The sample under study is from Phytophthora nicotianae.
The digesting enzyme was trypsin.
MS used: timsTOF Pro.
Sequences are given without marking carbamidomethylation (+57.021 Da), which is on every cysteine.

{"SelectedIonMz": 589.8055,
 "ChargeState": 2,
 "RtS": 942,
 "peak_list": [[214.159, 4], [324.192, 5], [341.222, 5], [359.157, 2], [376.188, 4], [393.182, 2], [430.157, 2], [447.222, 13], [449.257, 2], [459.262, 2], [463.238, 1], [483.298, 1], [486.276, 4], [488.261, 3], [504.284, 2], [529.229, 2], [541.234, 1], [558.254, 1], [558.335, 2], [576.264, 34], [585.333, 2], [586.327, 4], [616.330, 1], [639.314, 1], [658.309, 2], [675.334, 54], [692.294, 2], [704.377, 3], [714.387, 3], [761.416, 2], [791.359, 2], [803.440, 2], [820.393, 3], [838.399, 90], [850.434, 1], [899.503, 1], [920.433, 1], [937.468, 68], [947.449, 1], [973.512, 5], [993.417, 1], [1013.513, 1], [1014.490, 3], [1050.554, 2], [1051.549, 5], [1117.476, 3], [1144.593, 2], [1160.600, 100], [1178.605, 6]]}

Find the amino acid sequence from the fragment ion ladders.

Charge 2+ and m/z 589.8055 put the neutral mass of the precursor at 1177.596 Da.

y series, C-terminal end first, starting from the mass of water plus a proton (19.018):
y? 376.188: +357.170 = a gap of unknown composition
y? 447.222: +71.034 = A
y? 576.264: +129.042 = E
y? 675.334: +99.070 = V
y? 838.399: +163.065 = Y
y? 937.468: +99.069 = V
y? 1050.554: +113.086 = L/I
Spacing between the final y ion and MH+: 128.05 = Q

From a start of one proton (1.007), the b ions read from the N-terminal end:
b? 341.222: +340.215 = a gap of unknown composition
b? 504.284: +163.062 = Y
b? 803.440: +299.156 = maybe L/I + W; order not shown
Subtracting water and the last b ion from MH+: 357.15 = a gap of unknown composition

Reading, N- to C-terminus: QLVYVEA[357.170] (unresolved stretches are given as masses). L = Leu or Ile.

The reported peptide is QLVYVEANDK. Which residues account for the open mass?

357.170 Da is NDK, whose residues add up to 357.165.
The whole peptide comes to 1177.598 Da, against 1177.596 measured.

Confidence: 0.99
Fragment ions:
a2	214.159
b3-NH3	324.192
b3	341.222
y3-NH3	359.157
y3	376.188
internal-EAND	430.157
y4	447.222
b4-H2O	486.276
b4	504.284
y5-H2O	558.254
y5	576.264
b5-NH3	586.327
y6-NH3	658.309
y6	675.334
b6-H2O	714.387
b7	803.440
y7-H2O	820.393
y7	838.399
y8-NH3	920.433
y8	937.468
b9-H2O	1014.490
y9	1050.554
p	1178.605